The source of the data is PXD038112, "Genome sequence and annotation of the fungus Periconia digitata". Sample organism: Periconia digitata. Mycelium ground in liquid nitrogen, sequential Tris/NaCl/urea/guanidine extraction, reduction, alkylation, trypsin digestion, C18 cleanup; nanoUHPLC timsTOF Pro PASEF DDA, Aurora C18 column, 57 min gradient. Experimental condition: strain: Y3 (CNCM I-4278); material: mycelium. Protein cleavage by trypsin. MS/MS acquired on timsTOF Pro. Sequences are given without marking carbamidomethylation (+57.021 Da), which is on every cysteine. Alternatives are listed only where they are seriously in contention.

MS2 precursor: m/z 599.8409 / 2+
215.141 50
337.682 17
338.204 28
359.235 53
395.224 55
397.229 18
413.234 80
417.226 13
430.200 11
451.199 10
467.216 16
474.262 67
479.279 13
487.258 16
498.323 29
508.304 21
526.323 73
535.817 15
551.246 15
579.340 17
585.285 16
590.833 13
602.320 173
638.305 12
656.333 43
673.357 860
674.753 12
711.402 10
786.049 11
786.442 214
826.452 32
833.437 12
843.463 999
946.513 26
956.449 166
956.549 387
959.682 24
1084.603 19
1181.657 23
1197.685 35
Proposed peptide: ELLGIAQDLAR 0.99
Formula: C52H91N15O17
Calculated mass: 1197.6717 Da
Precursor mass error: -3.7 ppm
Explained intensity: 86%
Bonds covered: 7 of 10
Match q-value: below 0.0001
Measured neutral mass: 1197.667 Da
Order not shown by the fragments: E1-L2, L9-R11
What each peak is:
215.141 a2
338.204 b3-H2O
359.235 y3
395.224 b4-H2O
413.234 b4
474.262 y4
498.323 a5
508.304 b5-H2O
526.323 b5
579.340 b6-H2O
585.285 y5-NH3
590.833 prec-H2O(2+)
602.320 y5
656.333 y6-NH3
673.357 y6
786.442 y7
843.463 y8
956.549 y9